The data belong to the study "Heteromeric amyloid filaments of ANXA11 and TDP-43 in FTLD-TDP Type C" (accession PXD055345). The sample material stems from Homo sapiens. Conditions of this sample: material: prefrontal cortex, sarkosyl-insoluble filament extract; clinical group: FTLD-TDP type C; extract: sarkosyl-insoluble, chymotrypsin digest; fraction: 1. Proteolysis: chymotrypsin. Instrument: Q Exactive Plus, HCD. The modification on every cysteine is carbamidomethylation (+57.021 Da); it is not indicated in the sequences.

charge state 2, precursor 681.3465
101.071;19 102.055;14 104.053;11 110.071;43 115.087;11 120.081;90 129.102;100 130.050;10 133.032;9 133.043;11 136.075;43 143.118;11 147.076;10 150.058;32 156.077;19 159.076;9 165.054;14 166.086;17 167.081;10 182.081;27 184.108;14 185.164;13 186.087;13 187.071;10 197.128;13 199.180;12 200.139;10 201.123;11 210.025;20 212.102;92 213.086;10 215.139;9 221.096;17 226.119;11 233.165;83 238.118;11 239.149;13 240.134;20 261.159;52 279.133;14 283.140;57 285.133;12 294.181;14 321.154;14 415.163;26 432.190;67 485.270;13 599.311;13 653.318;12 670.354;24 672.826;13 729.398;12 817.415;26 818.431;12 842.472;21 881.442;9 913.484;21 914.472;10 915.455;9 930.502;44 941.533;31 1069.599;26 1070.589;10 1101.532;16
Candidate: LFANKQDLPNAM
ID confidence: 0.90
Mods: none | Formula: C60H96N16O18S | Monoisotopic mass: 1360.6809 Da | Precursor error: -1.8 ppm | Intensity explained: 39% | Backbone bonds with an ion: 5 of 11 | Protein: ADP-ribosylation factor 4 (ARF4, P18085) | Position in protein: 123-134 | Organism: Homo sapiens | Observed mass: 1360.678 Da | Stretches of unproven order: L1-F2, A3-D7, P9-N10
Explained peaks: 101.07 -> immonium Q, 104.05 -> immonium M, 120.08 -> immonium F, 150.06 -> y1, 221.10 -> y2, 233.17 -> a2, 261.16 -> b2, 283.14 -> int(PNA), 415.16 -> y4-NH3, 432.19 -> y4, 485.27 -> int(KQDL), 817.42 -> b7, 913.48 -> b8-NH3, 930.50 -> b8, 1101.53 -> y10